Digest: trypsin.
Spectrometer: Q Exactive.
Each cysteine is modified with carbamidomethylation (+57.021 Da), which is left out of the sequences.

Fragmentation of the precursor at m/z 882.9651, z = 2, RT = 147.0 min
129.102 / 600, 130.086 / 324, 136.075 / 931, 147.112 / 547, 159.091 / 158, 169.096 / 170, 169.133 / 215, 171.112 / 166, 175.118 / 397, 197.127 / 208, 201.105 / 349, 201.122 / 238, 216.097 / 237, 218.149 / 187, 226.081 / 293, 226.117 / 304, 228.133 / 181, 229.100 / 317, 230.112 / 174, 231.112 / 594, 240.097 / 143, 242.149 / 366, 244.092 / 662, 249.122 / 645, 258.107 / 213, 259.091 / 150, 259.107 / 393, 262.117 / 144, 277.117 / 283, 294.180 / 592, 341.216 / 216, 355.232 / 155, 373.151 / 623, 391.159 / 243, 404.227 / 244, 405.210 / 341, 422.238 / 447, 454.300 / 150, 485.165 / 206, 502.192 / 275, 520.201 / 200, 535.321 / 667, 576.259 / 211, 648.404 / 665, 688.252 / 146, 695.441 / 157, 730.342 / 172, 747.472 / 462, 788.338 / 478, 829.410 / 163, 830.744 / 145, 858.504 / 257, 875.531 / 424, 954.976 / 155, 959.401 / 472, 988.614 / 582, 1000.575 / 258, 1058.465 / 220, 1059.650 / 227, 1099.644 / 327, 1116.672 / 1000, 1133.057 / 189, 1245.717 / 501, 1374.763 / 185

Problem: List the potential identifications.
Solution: EFNEEGALQVLLQFK (near certain)

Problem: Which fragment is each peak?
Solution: y1 = 147.112, y2 = 294.180, y3 = 422.238, y4 = 535.321, y5 = 648.404, y6 = 747.472, y7 = 875.531, y8 = 988.614, y9 = 1059.650, y10 = 1116.672, y11 = 1245.717, y12 = 1374.763, b2 = 277.117, b3 = 391.159, b4 = 520.201, y1-18 = 129.102, y1-17 = 130.086, y3-18 = 404.227, y3-17 = 405.210, y7-17 = 858.504, y10-17 = 1099.644, b2-18 = 259.107, b3-18 = 373.151, b4-18 = 502.192, b6-18 = 688.252, a2 = 249.122, int(NE-28) = 216.097, int(NE-18) = 226.081, int(QV) = 228.133, int(EGA-18) = 240.097, int(LQ) = 242.149, int(NE) = 244.092, int(EGA) = 258.107, int(EE) = 259.091, int(FN) = 262.117, int(LQV) = 341.216, int(LLQ) = 355.232, int(LQVL) = 454.300

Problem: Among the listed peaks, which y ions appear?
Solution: y1, y2, y3, y4, y5, y6, y7, y8, y9, y10, y11 and y12.

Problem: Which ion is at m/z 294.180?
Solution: Peak at m/z 294.180, assigned y2: the last 2 residues (FK), charge 1+.